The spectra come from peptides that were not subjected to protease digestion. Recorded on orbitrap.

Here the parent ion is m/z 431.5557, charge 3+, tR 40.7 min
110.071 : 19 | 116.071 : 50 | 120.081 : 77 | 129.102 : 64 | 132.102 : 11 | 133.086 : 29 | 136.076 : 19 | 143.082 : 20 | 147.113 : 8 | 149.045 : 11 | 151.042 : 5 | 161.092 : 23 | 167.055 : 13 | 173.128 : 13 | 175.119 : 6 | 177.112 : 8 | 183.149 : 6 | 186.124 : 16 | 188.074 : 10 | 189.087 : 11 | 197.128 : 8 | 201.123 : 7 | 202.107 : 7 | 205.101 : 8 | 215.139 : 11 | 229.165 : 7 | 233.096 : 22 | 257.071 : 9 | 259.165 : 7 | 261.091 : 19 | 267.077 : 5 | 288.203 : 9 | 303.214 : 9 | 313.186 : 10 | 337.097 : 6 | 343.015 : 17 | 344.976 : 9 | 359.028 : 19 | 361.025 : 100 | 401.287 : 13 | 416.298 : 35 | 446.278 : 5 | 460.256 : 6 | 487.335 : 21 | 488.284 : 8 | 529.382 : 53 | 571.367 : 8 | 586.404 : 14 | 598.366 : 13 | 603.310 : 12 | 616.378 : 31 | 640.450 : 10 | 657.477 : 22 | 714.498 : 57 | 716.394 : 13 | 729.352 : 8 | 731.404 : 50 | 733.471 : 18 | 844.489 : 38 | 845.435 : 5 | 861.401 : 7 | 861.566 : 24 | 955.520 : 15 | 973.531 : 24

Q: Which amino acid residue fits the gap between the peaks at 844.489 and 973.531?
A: Gap of 129.042 observed, consistent with residue mass 129.043 for glutamate (E).

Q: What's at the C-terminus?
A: Lysine, written K.

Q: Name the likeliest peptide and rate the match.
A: STMELDEALRK - confident, 99%

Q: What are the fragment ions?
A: {"y(1)-H2O": 129.10, "y(6)": 731.40, "y(7)": 844.49, "y(3)": 416.30, "y(5)": 616.38, "y(8)": 973.53, "a(2)": 161.09, "y(4)": 487.34, "y(8)-H2O": 955.52, "y(5)-H2O": 598.37, "y(10)++": 603.31, "b(2)": 189.09, "y(2)": 303.21, "y(1)": 147.11}